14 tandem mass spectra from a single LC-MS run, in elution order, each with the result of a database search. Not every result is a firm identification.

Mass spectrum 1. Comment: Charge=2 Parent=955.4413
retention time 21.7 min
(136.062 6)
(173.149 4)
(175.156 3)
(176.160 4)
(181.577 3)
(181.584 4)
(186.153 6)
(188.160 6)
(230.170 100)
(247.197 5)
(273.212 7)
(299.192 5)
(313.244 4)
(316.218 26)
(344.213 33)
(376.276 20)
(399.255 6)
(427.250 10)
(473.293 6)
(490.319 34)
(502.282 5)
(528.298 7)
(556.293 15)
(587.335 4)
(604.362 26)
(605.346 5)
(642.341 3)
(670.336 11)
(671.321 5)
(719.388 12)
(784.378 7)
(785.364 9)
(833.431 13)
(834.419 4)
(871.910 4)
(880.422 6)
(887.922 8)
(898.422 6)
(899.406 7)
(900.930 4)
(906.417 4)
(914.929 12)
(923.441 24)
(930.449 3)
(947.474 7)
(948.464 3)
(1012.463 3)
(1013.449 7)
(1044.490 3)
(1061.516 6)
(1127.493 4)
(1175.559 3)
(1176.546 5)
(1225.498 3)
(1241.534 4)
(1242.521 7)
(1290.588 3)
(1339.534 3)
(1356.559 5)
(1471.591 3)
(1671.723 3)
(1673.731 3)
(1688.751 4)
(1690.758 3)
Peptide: [TMT6plex]-NM[Oxidation]ENN[Deamidated]NNNDNNK[TMT6plex]
Chance of being right: 65%
Not ruled out: [TMT6plex]-NM[Oxidation]EN[Deamidated]NNNNDNNK[TMT6plex] [30%]
The site of the modification is ambiguous.
What each peak is (top candidate): 230.170 whole tag, 490.319 y2, 344.213 b1, 316.218 a1, 604.362 y3, 923.441 precursor-CH4SO(2+), 376.276 y1, 556.293 b3-CH4SO, 833.431 y5, 719.388 y4, 670.336 b4-CH4SO, 427.250 b2-CH4SO, 785.364 b5-CH4SO, 899.406 b6-CH4SO, 1013.449 b7-CH4SO, 947.474 y6, 1242.521 b9-CH4SO, 1061.516 y7, 473.293 y2-NH3, 1176.546 y8, 1356.559 b10-CH4SO, 587.335 y3-NH3, 1127.493 b8-CH4SO, 930.449 y6-NH3, 1290.588 y9, 1044.490 y7-NH3

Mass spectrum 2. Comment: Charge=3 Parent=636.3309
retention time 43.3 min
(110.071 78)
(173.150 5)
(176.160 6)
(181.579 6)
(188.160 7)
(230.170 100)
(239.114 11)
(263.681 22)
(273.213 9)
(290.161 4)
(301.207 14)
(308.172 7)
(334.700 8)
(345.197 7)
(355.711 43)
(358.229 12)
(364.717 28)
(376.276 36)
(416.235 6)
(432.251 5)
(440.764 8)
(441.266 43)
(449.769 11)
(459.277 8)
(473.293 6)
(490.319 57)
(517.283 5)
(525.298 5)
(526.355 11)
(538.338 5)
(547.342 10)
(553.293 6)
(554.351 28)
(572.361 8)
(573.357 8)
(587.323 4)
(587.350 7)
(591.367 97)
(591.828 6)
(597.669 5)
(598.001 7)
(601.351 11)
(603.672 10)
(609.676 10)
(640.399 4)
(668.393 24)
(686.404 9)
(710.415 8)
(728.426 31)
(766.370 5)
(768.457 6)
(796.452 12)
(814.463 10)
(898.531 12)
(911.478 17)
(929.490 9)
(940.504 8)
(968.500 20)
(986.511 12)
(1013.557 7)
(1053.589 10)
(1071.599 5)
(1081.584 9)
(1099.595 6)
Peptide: [TMT6plex]-AGT[Phospho]LNQN[Deamidated]GIHTNK[TMT6plex]
Chance of being right: 90%
What each peak is: 230.170 whole tag, 591.367 y3, 110.071 immonium H, 490.319 y2, 355.711 y4-H2O(2+), 441.266 b3-H3PO4, 376.276 y1, 728.426 y4, 364.717 y4(2+), 554.351 b4-H3PO4, 668.393 b5-H3PO4, 968.500 b8-H3PO4, 911.478 b7-H3PO4, 301.207 b1, 358.229 b2, 898.531 y6, 796.452 b6-H3PO4, 449.769 y6(2+), 239.114 internal-HT, 603.672 precursor-H3PO4(3+), 1081.584 b9-H3PO4, 273.213 a1, 710.415 y4-H2O, 440.764 y6-H2O(2+), 573.357 y3-H2O, 1013.557 y7, 308.172 internal-GIH, 473.293 y2-NH3, 766.370 b5

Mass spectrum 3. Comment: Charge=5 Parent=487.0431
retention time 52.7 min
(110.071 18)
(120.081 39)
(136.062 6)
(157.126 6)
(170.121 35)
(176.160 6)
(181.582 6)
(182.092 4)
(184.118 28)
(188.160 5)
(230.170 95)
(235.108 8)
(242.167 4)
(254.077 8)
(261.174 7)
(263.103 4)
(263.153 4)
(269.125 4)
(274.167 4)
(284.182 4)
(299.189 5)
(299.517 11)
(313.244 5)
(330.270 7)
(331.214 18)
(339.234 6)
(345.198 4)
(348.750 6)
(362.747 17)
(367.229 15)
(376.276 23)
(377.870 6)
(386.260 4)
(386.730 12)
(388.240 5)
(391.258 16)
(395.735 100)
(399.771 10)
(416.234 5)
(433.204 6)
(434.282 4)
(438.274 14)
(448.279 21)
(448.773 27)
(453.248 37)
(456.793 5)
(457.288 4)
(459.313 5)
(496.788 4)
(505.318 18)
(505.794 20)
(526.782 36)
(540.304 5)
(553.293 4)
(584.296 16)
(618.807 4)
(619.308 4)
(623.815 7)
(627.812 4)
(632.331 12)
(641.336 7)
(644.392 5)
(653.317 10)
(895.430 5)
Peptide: [TMT6plex]-HK[TMT6plex]GNN[Deamidated]S[Phospho]SDFDEREK[TMT6plex]
Chance of being right: 55%
Not ruled out: [TMT6plex]-HK[TMT6plex]GN[Deamidated]NS[Phospho]SDFDEREK[TMT6plex] [30%]
What each peak is (top candidate): 395.735 y4(2+), 230.170 whole tag, 120.081 immonium F, 453.248 y5(2+), 526.782 y6(2+), 184.118 b1(2+), 376.276 y1, 448.279 b4(2+), 505.794 b5(2+), 331.214 y3(2+), 505.318 y2, 110.071 immonium H, 362.747 b2(2+), 584.296 y7(2+), 391.258 b3(2+), 367.229 b1, 386.730 y4-H2O(2+), 235.108 internal-DF-CO, 641.336 b8-H3PO4(2+), 261.174 b3(3+), 339.234 a1, 540.304 b6-H3PO4(2+), 644.392 y3-NH3, 299.189 b4(3+), 496.788 b5-H2O(2+), 619.308 y8-H2O(2+) isotope, 627.812 y8(2+), 618.807 y8-H2O(2+), 263.103 internal-DF, 242.167 b2(3+)

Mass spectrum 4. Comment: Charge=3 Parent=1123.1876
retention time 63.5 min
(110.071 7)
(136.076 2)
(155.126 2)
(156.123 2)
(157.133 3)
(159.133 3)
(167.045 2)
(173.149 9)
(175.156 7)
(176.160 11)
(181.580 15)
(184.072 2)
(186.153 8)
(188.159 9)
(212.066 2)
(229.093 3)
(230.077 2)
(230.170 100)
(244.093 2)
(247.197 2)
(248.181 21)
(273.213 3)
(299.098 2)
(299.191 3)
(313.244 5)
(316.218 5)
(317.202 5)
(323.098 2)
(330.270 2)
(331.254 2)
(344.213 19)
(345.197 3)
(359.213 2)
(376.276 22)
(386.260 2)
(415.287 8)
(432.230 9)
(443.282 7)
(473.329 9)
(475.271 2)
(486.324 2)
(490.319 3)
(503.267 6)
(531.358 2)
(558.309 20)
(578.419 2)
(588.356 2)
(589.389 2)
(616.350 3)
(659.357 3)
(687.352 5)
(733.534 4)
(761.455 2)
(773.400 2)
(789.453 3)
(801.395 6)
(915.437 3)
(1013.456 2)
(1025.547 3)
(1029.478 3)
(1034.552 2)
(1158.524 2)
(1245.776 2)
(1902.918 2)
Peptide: [TMT6plex]-NVDENNNENDS[Phospho]NLNENS[Phospho]TNLK[TMT6plex]K[TMT6plex] as its M+1 isotope
Chance of being right: 60%
Not ruled out: [TMT6plex]-NVDENNNENDSNLNENS[Phospho]T[Phospho]NLK[TMT6plex]K[TMT6plex] as its M+1 isotope [20%]; [TMT6plex]-NVDENNNENDS[Phospho]NLNENST[Phospho]NLK[TMT6plex]K[TMT6plex] as its M+1 isotope [15%]
The site of the modification is ambiguous.
What each peak is (top candidate): 230.170 whole tag, 376.276 y1, 558.309 b3, 344.213 b1, 415.287 a2, 443.282 b2, 801.395 b5, 687.352 b4, 316.218 a1, 733.534 y2, 915.437 b6, 659.357 a4, 1029.478 b7, 1158.524 b8, 531.358 y5(2+), 773.400 a5

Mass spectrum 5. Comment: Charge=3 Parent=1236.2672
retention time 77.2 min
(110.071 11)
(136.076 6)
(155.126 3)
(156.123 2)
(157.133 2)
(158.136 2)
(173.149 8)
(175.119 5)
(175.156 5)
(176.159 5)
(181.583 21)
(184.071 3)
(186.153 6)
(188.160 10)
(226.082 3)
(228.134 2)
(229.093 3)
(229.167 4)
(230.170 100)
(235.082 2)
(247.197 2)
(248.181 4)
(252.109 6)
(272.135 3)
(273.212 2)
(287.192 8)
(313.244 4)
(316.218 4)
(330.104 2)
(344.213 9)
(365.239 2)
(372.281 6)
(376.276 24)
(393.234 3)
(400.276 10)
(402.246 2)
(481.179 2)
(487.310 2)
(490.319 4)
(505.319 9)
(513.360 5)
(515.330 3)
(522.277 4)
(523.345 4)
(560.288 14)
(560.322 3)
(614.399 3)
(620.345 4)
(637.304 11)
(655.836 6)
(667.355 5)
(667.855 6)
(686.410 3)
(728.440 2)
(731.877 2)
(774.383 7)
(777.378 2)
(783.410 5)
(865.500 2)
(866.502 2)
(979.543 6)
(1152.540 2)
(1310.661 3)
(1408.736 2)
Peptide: [TMT6plex]-NTDVDK[TMT6plex]SDES[Phospho]PLSEQNAEIDNHNVLINR as its M+2 isotope
Chance of being right: 65%
Not ruled out: [TMT6plex]-NTDVDK[TMT6plex]SDESPLS[Phospho]EQNAEIDNHNVLINR as its M+2 isotope [25%]
The site of the modification is ambiguous.
What each peak is (top candidate): 230.170 whole tag, 560.288 b3, 110.071 immonium H, 344.213 b1, 774.383 b5, 667.855 b8(2+) isotope, 979.543 y8, 667.355 b8(2+), 175.119 y1, 316.218 a1, 272.135 y2-NH3, 515.330 y4, 614.399 y5, 866.502 y7 isotope, 865.500 y7, 731.877 b9(2+), 402.246 y3, 728.440 y6

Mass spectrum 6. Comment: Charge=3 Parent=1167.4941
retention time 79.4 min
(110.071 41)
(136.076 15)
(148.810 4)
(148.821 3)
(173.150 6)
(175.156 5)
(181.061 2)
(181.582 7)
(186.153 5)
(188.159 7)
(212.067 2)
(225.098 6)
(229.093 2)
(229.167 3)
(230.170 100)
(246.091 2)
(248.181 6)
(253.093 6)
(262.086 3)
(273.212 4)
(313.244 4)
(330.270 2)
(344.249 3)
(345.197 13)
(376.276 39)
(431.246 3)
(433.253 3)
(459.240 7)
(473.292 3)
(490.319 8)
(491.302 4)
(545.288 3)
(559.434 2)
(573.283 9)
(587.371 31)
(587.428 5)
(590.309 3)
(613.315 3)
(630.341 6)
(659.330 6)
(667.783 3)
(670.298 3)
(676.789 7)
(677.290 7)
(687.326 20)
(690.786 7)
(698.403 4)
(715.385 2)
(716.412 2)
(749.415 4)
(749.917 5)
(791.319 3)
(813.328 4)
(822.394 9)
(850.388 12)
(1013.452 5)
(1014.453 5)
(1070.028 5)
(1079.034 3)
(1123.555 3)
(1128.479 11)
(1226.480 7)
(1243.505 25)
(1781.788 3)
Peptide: [TMT6plex]-DNNNYYDDHMNM[Oxidation]ILTS[Phospho]NEC[Carbamidomethyl]NEPNK[TMT6plex] as its M+1 isotope
Chance of being right: 55%
Not ruled out: [TMT6plex]-DNNNYYDDHMNM[Oxidation]ILT[Phospho]SNEC[Carbamidomethyl]NEPNK[TMT6plex] as its M+1 isotope [40%]
The site of the modification is ambiguous.
What each peak is (top candidate): 230.170 whole tag, 110.071 immonium H, 376.276 y1, 587.371 y3, 1243.505 b8, 687.326 b4, 136.076 immonium Y, 345.197 b1, 850.388 b5, 1128.479 b7, 822.394 a5, 573.283 b3, 490.319 y2, 690.786 b9(2+), 459.240 b2, 1226.480 b8-NH3, 253.093 internal-DH, 225.098 internal-DH-CO, 659.330 a4, 1014.453 b6 isotope, 1013.452 b6, 698.403 y4-H2O, 813.328 b11(2+), 670.298 b4-NH3, 431.246 a2, 262.086 internal-NM[Oxidation], 545.288 a3, 473.292 y2-NH3, 716.412 y4, 229.093 internal-NN, 246.091 internal-MN

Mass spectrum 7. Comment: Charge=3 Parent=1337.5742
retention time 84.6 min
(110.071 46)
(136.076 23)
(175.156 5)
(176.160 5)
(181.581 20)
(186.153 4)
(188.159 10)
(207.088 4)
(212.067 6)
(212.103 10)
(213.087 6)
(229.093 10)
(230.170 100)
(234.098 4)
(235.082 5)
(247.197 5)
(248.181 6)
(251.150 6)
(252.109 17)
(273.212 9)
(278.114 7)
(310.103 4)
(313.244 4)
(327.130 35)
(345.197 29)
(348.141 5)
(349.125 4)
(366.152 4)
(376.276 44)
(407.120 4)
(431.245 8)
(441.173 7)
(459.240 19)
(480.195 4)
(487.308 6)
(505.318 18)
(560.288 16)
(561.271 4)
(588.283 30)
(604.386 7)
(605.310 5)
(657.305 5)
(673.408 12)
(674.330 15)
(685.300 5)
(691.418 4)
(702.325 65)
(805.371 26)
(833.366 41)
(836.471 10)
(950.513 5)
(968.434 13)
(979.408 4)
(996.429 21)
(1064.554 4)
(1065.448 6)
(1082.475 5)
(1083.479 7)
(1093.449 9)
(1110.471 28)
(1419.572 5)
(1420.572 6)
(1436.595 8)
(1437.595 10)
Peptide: [TMT6plex]-DNTNYMMK[TMT6plex]EM[Oxidation]NVIY[Phospho]S[Phospho]NT[Phospho]C[Carbamidomethyl]NPNDGTIK[TMT6plex]
Chance of being right: 20%
Not ruled out: [TMT6plex]-DNTNYMMK[TMT6plex]EM[Oxidation]NVIYS[Phospho]NT[Phospho]C[Carbamidomethyl]NPNDGT[Phospho]IK[TMT6plex] [10%]; [TMT6plex]-DNTNYMMK[TMT6plex]EM[Oxidation]NVIY[Phospho]S[Phospho]NTC[Carbamidomethyl]NPNDGT[Phospho]IK[TMT6plex] [5%]; [TMT6plex]-DNTNYMMK[TMT6plex]EM[Oxidation]NVIY[Phospho]SNT[Phospho]C[Carbamidomethyl]NPNDGT[Phospho]IK[TMT6plex] [5%]
The site of the modification is ambiguous.
What each peak is (top candidate): 230.170 whole tag, 376.276 y1, 345.197 b1, 136.076 immonium Y, 459.240 b2, 560.288 b3, 674.330 b4, 968.434 b6, 431.245 a2, 657.305 b4-NH3

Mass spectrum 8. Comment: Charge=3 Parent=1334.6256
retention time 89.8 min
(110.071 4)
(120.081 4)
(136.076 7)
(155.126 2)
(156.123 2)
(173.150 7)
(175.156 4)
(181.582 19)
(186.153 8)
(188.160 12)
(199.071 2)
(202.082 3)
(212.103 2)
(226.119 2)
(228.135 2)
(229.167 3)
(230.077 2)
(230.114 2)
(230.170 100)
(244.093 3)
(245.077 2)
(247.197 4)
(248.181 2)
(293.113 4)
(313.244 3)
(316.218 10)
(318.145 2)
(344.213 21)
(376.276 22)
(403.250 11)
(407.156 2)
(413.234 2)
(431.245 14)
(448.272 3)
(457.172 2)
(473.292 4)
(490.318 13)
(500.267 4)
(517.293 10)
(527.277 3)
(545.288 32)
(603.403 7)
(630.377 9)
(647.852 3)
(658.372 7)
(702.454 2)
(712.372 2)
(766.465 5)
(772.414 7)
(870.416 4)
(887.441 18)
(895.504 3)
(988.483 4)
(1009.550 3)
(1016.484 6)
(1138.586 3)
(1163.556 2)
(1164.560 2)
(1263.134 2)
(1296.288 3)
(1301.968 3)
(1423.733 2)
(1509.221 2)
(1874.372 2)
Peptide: [TMT6plex]-NSNINDEFS[Phospho]ETQLRDNVYEERENEYINK[TMT6plex] as its M+1 isotope
Chance of being right: 50%
Not ruled out: [TMT6plex]-NSNINDEFSET[Phospho]QLRDNVYEERENEYINK[TMT6plex] as its M+1 isotope [25%]; [TMT6plex]-NSNINDEFSET[Phospho]QLRDN[Deamidated]VYEERENEYINK[TMT6plex] [10%]; [TMT6plex]-NSNINDEFSETQLRDNVY[Phospho]EERENEYINK[TMT6plex] as its M+1 isotope [5%]
What each peak is (top candidate): 230.170 whole tag, 545.288 b3, 376.276 y1, 344.213 b1, 887.441 b6, 431.245 b2, 490.318 y2, 403.250 a2, 517.293 a3, 316.218 a1, 630.377 a4, 603.403 y3, 772.414 b5, 658.372 b4, 136.076 immonium Y, 1016.484 b7, 766.465 y4, 870.416 b6-NH3, 988.483 a7, 473.292 y2-NH3, 120.081 immonium F, 293.113 internal-YE, 244.093 internal-EN, 1138.586 y7, 1009.550 y6, 527.277 b3-H2O, 202.082 internal-SN, 647.852 y8(2+), 895.504 y5, 228.135 internal-NI, 230.114 internal-TQ, 712.372 y9(2+), 230.077 internal-ND, 245.077 internal-DE, 212.103 internal-TQ-H2O, 1164.560 b8 isotope, 407.156 internal-NEY, 413.234 b2-H2O, 1263.134 y18-NH3(2+), 1423.733 y9, 1163.556 b8

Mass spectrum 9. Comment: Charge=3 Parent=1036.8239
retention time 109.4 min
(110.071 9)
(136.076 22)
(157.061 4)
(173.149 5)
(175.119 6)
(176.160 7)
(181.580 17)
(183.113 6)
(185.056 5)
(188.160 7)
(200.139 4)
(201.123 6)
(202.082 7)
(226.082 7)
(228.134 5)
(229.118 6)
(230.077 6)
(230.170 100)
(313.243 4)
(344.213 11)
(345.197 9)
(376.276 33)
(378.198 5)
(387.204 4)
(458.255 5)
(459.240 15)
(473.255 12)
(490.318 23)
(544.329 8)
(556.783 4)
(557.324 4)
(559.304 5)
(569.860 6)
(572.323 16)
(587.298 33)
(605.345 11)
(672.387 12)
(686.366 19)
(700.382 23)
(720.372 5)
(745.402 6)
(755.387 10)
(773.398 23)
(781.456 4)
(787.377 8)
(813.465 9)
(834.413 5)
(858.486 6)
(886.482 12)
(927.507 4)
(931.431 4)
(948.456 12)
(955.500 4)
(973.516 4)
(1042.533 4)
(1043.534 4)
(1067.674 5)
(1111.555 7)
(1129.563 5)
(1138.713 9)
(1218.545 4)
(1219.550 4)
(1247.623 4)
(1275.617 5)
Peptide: [TMT6plex]-DNINSLSS[Phospho]SYILDNSNINNDDNK[TMT6plex] as its M+1 isotope
Chance of being right: 35%
Not ruled out: [TMT6plex]-DNINSLSSS[Phospho]YILDNSNINNDDNK[TMT6plex] as its M+1 isotope [30%]; [TMT6plex]-DNINSLSSSY[Phospho]ILDNSNINNDDNK[TMT6plex] as its M+1 isotope [15%]; [TMT6plex]-DNINSLSSSYILDNS[Phospho]NINNDDNK[TMT6plex] as its M+1 isotope [10%]
The site of the modification is ambiguous.
What each peak is (top candidate): 230.170 whole tag, 376.276 y1, 490.318 y2, 773.398 b5, 136.076 immonium Y, 686.366 b4, 572.323 b3, 459.240 b2, 886.482 b6, 948.456 y6, 605.345 y3, 755.387 b5-H2O, 345.197 b1, 544.329 a3, 858.486 a6, 745.402 a5, 1129.563 b9-H3PO4, 834.413 y5, 720.372 y4, 1043.534 y7-H2O, 931.431 y6-NH3, 1042.533 b8-H3PO4, 955.500 b7-H2O, 973.516 b7

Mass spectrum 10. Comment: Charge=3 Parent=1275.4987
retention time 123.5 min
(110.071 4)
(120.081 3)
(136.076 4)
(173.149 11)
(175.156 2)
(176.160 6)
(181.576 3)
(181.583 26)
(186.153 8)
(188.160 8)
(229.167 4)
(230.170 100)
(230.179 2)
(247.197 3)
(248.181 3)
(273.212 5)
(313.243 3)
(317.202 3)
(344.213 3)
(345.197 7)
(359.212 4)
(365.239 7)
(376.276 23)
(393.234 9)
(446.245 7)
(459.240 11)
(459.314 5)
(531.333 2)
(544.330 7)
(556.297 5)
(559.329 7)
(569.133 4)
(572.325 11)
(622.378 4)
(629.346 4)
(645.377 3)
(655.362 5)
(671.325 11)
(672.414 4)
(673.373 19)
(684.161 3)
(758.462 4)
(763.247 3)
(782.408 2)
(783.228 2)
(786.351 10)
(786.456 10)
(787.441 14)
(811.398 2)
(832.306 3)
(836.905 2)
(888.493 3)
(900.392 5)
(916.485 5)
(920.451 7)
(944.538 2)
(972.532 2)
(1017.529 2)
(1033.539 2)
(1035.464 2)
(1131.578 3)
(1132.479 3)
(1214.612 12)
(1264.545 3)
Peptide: [TMT6plex]-YYDDNYSNK[TMT6plex]SY[Phospho]EQGGEIS[Phospho]S[Phospho]C[Carbamidomethyl]Y[Phospho]M[Oxidation]K[TMT6plex]
Chance of being right: 20%
Not ruled out: [TMT6plex]-YYDDNYSNK[TMT6plex]S[Phospho]YEQGGEIS[Phospho]S[Phospho]C[Carbamidomethyl]Y[Phospho]M[Oxidation]K[TMT6plex] [20%]; [TMT6plex]-YYDDNYSNK[TMT6plex]S[Phospho]Y[Phospho]EQGGEIS[Phospho]S[Phospho]C[Carbamidomethyl]YM[Oxidation]K[TMT6plex] [15%]; [TMT6plex]-YYDDNYSNK[TMT6plex]S[Phospho]Y[Phospho]EQGGEISS[Phospho]C[Carbamidomethyl]Y[Phospho]M[Oxidation]K[TMT6plex] [10%]
The site of the modification is ambiguous.
What each peak is (top candidate): 230.170 whole tag, 376.276 y1, 671.325 b3, 786.351 b4, 393.234 b1, 365.239 a1, 459.314 y2-CH4SO, 900.392 b5, 556.297 b2, 136.076 immonium Y, 1132.479 b7-H2O, 811.398 b9(2+)

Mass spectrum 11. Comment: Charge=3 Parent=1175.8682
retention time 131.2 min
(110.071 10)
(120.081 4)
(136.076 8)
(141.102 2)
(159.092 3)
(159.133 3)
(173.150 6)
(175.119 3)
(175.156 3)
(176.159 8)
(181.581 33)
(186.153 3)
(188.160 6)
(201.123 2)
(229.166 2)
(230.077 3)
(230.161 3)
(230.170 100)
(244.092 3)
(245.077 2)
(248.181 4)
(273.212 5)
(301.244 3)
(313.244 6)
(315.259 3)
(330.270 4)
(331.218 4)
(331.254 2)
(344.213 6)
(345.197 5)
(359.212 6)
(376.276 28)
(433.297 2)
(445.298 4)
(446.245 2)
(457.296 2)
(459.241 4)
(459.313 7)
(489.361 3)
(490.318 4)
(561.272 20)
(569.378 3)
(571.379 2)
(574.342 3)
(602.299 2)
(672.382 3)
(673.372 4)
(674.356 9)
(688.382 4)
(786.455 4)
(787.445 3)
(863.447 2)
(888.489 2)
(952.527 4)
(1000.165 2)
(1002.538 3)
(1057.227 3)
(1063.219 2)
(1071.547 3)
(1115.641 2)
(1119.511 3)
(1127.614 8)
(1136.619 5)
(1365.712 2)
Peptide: [TMT6plex]-ESDLLTNS[Phospho]LVK[TMT6plex]EDES[Phospho]NS[Phospho]TINDM[Oxidation]K[TMT6plex]
Chance of being right: 25%
Not ruled out: [TMT6plex]-ESDLLTNS[Phospho]LVK[TMT6plex]EDES[Phospho]NST[Phospho]INDM[Oxidation]K[TMT6plex] [20%]; [TMT6plex]-ESDLLTNS[Phospho]LVK[TMT6plex]EDESNS[Phospho]T[Phospho]INDM[Oxidation]K[TMT6plex] [20%]; [TMT6plex]-ESDLLTNSLVK[TMT6plex]EDES[Phospho]NS[Phospho]T[Phospho]INDM[Oxidation]K[TMT6plex] [15%]
The site of the modification is ambiguous.
What each peak is (top candidate): 230.170 whole tag, 376.276 y1, 561.272 b3, 674.356 b4, 459.313 y2-CH4SO, 359.212 b1, 331.218 a1, 688.382 y4-CH4SO, 1002.538 b7, 787.445 b5, 574.342 y3-CH4SO, 1071.547 b8-H3PO4, 446.245 b2, 888.489 b6

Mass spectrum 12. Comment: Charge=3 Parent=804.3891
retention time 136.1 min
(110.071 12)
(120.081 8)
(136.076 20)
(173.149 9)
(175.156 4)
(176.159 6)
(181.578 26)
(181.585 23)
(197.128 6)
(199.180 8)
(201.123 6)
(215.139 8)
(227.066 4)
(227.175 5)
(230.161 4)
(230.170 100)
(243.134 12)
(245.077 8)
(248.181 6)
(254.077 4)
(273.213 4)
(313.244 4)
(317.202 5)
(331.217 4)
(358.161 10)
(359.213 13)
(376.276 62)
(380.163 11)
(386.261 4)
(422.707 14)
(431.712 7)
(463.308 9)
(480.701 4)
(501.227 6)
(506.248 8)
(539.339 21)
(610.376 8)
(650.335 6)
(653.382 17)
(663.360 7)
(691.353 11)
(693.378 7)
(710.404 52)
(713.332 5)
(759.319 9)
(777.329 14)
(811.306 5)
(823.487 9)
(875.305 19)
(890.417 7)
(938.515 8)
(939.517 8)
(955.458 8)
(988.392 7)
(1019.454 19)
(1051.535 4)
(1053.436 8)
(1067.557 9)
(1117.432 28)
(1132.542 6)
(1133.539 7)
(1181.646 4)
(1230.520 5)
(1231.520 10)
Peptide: [TMT6plex]-EM[Oxidation]S[Phospho]SDIEIIEDIGNYK[TMT6plex] as its M+1 isotope
Chance of being right: 55%
Not ruled out: [TMT6plex]-EM[Oxidation]SS[Phospho]DIEIIEDIGNYK[TMT6plex] as its M+1 isotope [40%]
The site of the modification is ambiguous.
What each peak is (top candidate): 230.170 whole tag, 376.276 y1, 710.404 y4, 1117.432 b7, 539.339 y2, 136.076 immonium Y, 1019.454 b7-H3PO4, 875.305 b5, 653.382 y3, 777.329 b5-H3PO4, 359.213 b1, 243.134 internal-IE, 1231.520 b8 isotope, 358.161 internal-DIE, 823.487 y5, 1067.557 y7, 939.517 y6 isotope, 938.515 y6, 506.248 b2, 215.139 internal-IE-CO, 245.077 internal-ED, 1053.436 b7-CH4SO, 199.180 internal-II-CO, 1133.539 b8-H3PO4 isotope, 988.392 b6, 693.378 y4-NH3, 890.417 b6-H3PO4, 1132.542 b8-H3PO4, 227.175 internal-II, 811.306 b5-CH4SO, 1230.520 b8, 227.066 internal-ED-H2O, 331.217 a1

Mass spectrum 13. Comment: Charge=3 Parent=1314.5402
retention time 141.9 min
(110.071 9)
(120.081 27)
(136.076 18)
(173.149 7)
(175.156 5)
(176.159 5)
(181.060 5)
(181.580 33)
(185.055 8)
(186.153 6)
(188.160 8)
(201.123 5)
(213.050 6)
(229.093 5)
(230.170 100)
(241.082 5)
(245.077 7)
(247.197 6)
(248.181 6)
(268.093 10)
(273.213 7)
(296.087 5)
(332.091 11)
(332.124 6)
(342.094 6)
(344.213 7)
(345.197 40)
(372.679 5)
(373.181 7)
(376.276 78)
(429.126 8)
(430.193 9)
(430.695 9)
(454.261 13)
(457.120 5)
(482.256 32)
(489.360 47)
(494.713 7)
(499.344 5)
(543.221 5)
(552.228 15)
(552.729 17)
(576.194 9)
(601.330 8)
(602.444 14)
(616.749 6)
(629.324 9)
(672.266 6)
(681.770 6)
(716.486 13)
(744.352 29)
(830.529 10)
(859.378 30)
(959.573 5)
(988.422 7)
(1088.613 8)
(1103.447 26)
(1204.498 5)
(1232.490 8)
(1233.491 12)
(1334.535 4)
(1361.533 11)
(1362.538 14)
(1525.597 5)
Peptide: [TMT6plex]-DHFDDEDEEYFS[Phospho]DEDIM[Oxidation]S[Phospho]DIEENNILK[TMT6plex] as its M+1 isotope
Chance of being right: 50%
Not ruled out: [TMT6plex]-DHFDDEDEEY[Phospho]FSDEDIM[Oxidation]S[Phospho]DIEENNILK[TMT6plex] as its M+1 isotope [25%]; [TMT6plex]-DHFDDEDEEY[Phospho]FS[Phospho]DEDIM[Oxidation]SDIEENNILK[TMT6plex] as its M+1 isotope [20%]
The site of the modification is ambiguous.
What each peak is (top candidate): 230.170 whole tag, 376.276 y1, 489.360 y2, 345.197 b1, 482.256 b2, 859.378 b5, 744.352 b4, 120.081 immonium F, 1103.447 b7, 136.076 immonium Y, 552.729 b7(2+) isotope, 552.228 b7(2+), 602.444 y3, 1362.538 b9 isotope, 716.486 y4, 454.261 a2, 1233.491 b8 isotope, 1361.533 b9, 830.529 y5, 110.071 immonium H, 629.324 b3, 430.695 b5(2+) isotope, 430.193 b5(2+), 1232.490 b8, 601.330 a3, 1088.613 y7, 245.077 internal-DE, 373.181 b4(2+) isotope, 988.422 b6, 494.713 b6(2+), 672.266 b9-H2O(2+), 616.749 b8(2+), 959.573 y6, 372.679 b4(2+), 229.093 internal-NN, 1204.498 a8, 543.221 b7-H2O(2+)

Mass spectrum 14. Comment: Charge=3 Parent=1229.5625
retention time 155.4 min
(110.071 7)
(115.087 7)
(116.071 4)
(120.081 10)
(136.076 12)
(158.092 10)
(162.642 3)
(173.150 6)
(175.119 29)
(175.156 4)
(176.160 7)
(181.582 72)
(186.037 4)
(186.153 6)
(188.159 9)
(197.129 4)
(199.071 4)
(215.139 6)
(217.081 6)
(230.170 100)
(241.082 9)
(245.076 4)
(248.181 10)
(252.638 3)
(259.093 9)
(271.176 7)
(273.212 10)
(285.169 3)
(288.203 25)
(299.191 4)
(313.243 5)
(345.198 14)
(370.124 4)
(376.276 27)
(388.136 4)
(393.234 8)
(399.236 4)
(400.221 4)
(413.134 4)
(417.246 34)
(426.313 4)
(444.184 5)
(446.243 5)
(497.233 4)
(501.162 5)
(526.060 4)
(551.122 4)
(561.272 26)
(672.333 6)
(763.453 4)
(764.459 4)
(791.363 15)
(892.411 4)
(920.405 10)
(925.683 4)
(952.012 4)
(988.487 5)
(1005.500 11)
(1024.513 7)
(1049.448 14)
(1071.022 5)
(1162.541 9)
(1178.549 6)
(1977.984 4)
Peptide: [TMT6plex]-DTDTEEELIEAFRVFDRDGDGYIS[Phospho]ADELR as its M+1 isotope
Chance of being right: 90%
What each peak is: 230.170 whole tag, 417.246 y3, 175.119 y1, 561.272 b3, 288.203 y2, 791.363 b5, 345.198 b1, 1049.448 b7, 136.076 immonium Y, 1005.500 y9-H3PO4, 120.081 immonium F, 158.092 y1-NH3, 920.405 b6, 1162.541 b8, 271.176 y2-NH3, 672.333 y6-H3PO4, 444.184 internal-DRDG, 446.243 b2, 400.221 y3-NH3, 370.124 internal-EEE-H2O, 892.411 a6, 399.236 y3-H2O, 388.136 internal-EEE

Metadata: organism=Plasmodium falciparum 3D7. The sample: strain: 3D7 DiCre PP7-HA:loxP; material: schizonts (saponin-lysed parasite pellet); medium: RPMI 1640 with Albumax II in human erythrocytes; extract: SMOAC phosphopeptide enrichment, basic reversed-phase fractionation; tmt channels: vehicle (DMSO) vs rapamycin-induced PP7 disruption, 5 each; fraction: fraction 4. The sample was digested using trypsin. Measured on Orbitrap Eclipse (HCD).